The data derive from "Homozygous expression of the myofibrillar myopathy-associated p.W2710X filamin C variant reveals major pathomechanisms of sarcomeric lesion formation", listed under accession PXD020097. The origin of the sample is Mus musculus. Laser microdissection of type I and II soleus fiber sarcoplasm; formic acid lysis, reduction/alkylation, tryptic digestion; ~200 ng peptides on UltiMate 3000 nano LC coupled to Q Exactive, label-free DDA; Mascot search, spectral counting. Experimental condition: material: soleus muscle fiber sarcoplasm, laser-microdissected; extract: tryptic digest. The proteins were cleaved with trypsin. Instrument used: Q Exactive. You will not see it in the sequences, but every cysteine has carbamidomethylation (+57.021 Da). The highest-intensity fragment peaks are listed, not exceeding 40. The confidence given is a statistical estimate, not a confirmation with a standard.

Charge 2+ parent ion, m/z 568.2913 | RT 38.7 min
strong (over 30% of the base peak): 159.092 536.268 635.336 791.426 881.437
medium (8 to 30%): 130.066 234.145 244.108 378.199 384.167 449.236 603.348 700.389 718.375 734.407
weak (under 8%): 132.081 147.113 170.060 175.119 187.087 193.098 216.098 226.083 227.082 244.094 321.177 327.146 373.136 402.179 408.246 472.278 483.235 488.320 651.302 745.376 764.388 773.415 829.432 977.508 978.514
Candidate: GTWGVVSAGSSK, probability 0.99
PTMs: none
Calculated mass: 1134.5669 Da
Explained intensity: 72%
Cleavages seen: 10 of 11
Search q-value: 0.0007
Protein: Titin (Ttn, A2ASS6)
Protein's organism: Mus musculus
Order taken from the database: G1-T2
Fragment assignments: 147.113: y1, 159.092: imm. W, 216.098: int. SAG, 234.145: y2, 244.108: int. WG, 321.177: y3, 327.146: b3-H2O, 378.199: y4, 384.167: b4-H2O, 402.179: b4, 449.236: y5, 483.235: b5-H2O, 536.268: y6, 635.336: y7, 734.407: y8, 773.415: y9-H2O, 791.426: y9, 977.508: y10, 978.514: y10 13C